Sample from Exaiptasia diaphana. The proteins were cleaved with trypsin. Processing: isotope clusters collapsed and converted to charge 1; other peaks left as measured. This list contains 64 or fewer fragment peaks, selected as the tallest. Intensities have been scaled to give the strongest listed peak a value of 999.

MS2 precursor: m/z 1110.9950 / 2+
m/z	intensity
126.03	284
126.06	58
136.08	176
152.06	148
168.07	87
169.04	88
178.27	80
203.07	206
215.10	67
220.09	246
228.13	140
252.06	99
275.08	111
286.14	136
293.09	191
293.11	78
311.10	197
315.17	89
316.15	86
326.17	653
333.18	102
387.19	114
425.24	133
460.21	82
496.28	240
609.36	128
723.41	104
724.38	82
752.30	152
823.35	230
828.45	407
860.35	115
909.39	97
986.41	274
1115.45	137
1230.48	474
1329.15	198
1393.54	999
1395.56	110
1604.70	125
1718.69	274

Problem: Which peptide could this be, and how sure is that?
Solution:
1. SDKYEEAYEDYPIDVALNS [99%]

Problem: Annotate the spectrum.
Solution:
y2: 220.09
y3: 333.18
y8: 828.45
b2: 203.07
b6: 752.30
b7: 823.35
b8: 986.41
b9: 1115.45
b10: 1230.48
b11: 1393.54
b14: 1718.69
b15²⁺: 909.39
y3-H2O: 315.17
y3-NH3: 316.15
y4-NH3: 387.19
int DV: 215.10
int LN: 228.13
int DVA: 286.14
int YE: 293.11
int PID: 326.17
int PIDV: 425.24
int PIDVA: 496.28
int PIDVAL: 609.36
immonium Y: 136.08